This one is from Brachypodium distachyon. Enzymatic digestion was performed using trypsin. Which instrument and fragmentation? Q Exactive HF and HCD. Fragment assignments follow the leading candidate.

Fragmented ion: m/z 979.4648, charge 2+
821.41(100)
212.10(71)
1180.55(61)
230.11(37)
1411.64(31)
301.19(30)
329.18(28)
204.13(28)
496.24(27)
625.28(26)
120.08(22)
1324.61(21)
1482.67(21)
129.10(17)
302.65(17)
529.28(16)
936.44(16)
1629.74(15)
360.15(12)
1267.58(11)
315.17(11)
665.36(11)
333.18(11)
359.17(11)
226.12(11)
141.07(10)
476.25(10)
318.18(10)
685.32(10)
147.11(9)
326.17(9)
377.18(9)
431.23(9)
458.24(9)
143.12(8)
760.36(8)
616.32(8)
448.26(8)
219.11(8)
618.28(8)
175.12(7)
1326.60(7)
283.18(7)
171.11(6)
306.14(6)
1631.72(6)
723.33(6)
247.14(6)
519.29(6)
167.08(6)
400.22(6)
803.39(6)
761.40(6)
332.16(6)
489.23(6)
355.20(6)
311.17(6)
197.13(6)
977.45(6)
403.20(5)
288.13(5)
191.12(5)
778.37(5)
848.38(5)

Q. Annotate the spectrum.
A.
mz,ion
147.11,y1 +K
204.13,y2 +G
333.18,y3 +E
496.24,y4 +Y
625.28,y5 +E
821.41,y7 +PV
936.44,y8 +D
1180.55,y10 +PF
1267.58,y11 +S
1324.61,y12 +G
1411.64,y13 +S
1482.67,y14 +A
1629.74,y15 +F
230.11,b3 +GTA
329.18,b4 +V
476.25,b5 +F
778.37,b9
129.10,y1-H2O
315.17,y3-H2O
803.39,y7-H2O
141.07,b2-H2O
212.10,b3-H2O
311.17,b4-H2O
458.24,b5-H2O
529.28,b6-H2O
616.32,b7-H2O
760.36,b9-H2O
301.19,a4
448.26,a5
143.12,AV-CO internal
171.11,AV internal
191.12,FA-CO internal
197.13,PV internal
219.11,FA internal
247.14,VF internal
288.13,FAS-H2O internal
306.14,FAS internal
318.18,AVF internal
326.17,PVE internal
332.16,SPF internal
489.23,PVEY internal
618.28,PVEYE internal
685.32,PFDPVE internal
120.08,immonium F

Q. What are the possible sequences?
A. GTAVFASGSPFDPVEYEGK - 99%

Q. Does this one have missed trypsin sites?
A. No site was missed.